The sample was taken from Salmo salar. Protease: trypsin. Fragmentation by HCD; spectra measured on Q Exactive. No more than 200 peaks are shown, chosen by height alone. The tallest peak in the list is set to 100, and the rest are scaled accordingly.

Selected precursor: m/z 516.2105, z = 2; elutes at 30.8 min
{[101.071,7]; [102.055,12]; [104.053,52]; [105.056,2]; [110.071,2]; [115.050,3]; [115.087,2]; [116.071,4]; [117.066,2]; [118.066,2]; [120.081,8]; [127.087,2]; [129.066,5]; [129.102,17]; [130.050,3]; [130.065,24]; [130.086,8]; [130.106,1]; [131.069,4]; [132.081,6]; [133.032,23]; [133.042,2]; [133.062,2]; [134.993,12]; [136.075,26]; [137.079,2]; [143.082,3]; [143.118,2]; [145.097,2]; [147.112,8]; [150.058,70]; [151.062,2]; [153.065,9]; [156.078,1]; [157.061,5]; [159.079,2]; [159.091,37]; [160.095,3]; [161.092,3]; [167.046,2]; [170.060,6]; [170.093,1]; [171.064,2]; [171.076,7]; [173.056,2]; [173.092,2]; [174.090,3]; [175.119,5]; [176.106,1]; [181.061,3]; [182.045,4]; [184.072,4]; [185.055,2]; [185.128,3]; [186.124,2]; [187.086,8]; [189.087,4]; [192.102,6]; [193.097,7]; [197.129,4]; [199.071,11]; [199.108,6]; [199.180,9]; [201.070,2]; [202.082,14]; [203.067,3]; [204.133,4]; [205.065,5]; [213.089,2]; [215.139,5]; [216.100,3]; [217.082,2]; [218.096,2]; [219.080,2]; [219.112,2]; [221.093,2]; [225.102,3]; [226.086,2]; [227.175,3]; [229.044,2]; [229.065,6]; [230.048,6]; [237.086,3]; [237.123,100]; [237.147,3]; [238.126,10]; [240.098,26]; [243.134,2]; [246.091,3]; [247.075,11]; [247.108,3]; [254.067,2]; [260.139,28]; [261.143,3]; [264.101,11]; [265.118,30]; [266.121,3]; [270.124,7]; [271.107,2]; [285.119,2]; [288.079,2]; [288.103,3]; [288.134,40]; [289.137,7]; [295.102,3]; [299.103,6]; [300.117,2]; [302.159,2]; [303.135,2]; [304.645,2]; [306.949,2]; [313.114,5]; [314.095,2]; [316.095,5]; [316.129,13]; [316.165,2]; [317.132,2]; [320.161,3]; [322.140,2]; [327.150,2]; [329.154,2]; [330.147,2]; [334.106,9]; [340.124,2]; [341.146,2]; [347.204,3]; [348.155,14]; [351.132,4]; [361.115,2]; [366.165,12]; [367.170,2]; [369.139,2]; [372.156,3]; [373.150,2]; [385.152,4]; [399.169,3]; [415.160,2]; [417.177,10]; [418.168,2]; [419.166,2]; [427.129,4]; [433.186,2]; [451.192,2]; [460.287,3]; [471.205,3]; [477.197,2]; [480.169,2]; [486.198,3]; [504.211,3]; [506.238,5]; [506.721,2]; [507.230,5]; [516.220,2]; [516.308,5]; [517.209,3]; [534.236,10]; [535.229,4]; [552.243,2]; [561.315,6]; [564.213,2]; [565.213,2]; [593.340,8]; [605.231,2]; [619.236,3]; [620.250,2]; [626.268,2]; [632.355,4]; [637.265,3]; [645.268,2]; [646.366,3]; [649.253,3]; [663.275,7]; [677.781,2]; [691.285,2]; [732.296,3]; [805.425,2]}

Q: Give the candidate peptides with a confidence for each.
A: TYTWESNM, 99%

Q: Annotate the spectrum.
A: 150.058 (y_1), 264.101 (y_2), 351.132 (y_3), 265.118 (b_2), 366.165 (b_3), 552.243 (b_4), 246.091 (y_2-H2O), 247.075 (y_2-NH3), 334.106 (y_3-NH3), 247.108 (b_2-H2O), 348.155 (b_3-H2O), 534.236 (b_4-H2O), 663.275 (b_5-H2O), 237.123 (a_2), 184.072 (internal-SN-H2O), 189.087 (internal-ES-CO), 199.071 (internal-ES-H2O), 202.082 (internal-SN), 217.082 (internal-ES), 260.139 (internal-TW-CO), 270.124 (internal-TW-H2O), 288.134 (internal-TW), 316.129 (internal-WE), 399.169 (internal-TWE-H2O), 417.177 (internal-TWE), 504.211 (internal-TWES), 102.055 (imm E), 104.053 (imm M), 136.075 (imm Y), 159.091 (imm W), 105.056 (imm M M+1), 137.079 (imm Y M+1), 151.062 (y_1 M+1), 160.095 (imm W M+1), 238.126 (a_2 M+1), 261.143 (internal-TW-CO M+1), 266.121 (b_2 M+1), 289.137 (internal-TW M+1), 317.132 (internal-WE M+1), 367.170 (b_3 M+1)